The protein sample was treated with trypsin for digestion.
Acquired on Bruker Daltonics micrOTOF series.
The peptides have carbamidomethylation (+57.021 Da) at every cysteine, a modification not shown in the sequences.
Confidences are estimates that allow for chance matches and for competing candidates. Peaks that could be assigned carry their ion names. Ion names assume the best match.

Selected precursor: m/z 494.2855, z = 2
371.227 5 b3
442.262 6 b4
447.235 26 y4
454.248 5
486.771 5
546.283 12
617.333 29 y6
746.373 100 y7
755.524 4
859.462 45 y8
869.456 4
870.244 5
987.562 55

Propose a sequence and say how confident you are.
KIEAVGSQR (prob. 99%)

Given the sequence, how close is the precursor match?
The m/z should be 494.2827 in theory, so the error is +5.6 ppm.

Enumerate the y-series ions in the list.
y4, y6, y7 and y8.

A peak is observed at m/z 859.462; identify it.
The peak at m/z 859.462 is y8: the last 8 residues (IEAVGSQR), charge 1+.

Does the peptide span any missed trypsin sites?
Missed sites: 1, after K1.